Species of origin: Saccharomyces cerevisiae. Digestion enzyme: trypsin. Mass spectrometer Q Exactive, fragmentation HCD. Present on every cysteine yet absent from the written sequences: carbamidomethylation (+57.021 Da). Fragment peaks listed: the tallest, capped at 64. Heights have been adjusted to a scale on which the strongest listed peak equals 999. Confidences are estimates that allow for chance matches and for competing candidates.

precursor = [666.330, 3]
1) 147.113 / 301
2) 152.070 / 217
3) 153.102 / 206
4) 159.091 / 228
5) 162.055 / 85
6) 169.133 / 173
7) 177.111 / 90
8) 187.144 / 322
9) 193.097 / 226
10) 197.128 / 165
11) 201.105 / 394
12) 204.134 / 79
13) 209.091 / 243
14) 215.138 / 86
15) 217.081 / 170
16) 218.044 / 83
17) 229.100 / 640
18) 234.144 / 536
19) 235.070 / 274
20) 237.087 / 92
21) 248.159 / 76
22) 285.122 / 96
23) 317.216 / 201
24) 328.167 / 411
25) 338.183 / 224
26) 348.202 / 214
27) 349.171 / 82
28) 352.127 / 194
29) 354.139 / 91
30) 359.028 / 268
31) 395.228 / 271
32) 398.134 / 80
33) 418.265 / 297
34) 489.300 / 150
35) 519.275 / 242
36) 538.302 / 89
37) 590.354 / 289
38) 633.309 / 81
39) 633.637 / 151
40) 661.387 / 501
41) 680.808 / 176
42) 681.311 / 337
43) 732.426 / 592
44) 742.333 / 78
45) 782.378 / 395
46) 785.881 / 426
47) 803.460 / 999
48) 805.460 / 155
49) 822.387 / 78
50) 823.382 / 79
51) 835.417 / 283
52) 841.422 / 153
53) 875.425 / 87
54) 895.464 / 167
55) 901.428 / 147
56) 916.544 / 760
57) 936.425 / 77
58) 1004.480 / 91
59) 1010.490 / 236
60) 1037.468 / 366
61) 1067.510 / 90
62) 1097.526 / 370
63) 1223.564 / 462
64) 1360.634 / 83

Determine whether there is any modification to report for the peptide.
No modifications to list.

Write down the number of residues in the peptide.
The peptide has 18 residues.

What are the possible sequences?
1. VPMVPIHWTNSSEGIDSK | 0.99

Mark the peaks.
147.113 is y1, 159.091 is imm W, 169.133 is a2, 197.128 is b2, 234.144 is y2, 328.167 is b3, 348.202 is int. PIH, 349.171 is y3, 519.275 is y5, 538.302 is int. PMVPI, 633.309 is y17+++, 680.808 is y12++, 785.881 is y14++, 822.387 is y8, 835.417 is y15++, 936.425 is y9, 1037.468 is y10, 1223.564 is y11